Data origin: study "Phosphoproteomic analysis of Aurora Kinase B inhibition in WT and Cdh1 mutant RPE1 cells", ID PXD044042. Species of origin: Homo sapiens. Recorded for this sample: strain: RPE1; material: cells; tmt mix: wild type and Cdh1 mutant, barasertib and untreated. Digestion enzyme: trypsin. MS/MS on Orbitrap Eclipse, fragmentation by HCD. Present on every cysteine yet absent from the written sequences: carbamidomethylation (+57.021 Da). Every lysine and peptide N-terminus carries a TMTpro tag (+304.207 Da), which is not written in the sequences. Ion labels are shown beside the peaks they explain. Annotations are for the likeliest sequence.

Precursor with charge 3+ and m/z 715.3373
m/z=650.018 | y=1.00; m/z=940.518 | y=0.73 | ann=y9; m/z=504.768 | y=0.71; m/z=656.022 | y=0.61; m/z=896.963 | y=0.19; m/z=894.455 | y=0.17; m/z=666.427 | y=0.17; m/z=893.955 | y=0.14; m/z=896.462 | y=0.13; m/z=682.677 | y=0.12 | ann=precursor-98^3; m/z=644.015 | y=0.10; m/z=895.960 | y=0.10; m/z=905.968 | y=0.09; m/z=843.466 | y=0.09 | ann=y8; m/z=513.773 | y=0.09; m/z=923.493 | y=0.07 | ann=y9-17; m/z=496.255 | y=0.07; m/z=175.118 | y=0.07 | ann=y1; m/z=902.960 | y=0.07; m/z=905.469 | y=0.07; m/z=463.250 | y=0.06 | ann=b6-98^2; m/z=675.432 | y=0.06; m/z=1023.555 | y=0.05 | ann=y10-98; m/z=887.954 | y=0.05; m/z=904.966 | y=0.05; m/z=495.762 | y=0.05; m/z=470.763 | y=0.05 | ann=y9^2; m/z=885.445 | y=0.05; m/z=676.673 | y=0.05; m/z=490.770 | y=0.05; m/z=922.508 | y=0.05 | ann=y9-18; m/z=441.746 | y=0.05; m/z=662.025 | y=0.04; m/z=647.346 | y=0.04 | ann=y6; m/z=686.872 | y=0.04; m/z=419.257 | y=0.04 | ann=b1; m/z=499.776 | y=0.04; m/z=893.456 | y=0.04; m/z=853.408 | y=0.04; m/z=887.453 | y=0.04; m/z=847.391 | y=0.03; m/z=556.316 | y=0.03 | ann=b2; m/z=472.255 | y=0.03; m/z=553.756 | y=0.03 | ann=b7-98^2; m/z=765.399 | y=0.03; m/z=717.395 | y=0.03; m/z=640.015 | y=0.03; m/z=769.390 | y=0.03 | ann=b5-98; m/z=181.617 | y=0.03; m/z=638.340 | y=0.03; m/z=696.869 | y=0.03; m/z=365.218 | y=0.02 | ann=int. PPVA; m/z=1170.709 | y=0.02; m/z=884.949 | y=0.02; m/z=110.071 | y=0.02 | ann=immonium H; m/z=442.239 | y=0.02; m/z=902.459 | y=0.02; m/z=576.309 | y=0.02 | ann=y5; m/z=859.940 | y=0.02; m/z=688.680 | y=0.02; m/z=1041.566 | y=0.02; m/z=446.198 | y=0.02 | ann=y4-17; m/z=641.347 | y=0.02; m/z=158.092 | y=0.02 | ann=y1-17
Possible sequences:
* NHS(ph)GSRT(ph)PPVALNSSR (confidence 0.65)
* NHSGS(ph)RT(ph)PPVALNSSR (confidence 0.35)
Localization is not certain.
Neutral mass: 2142.990 Da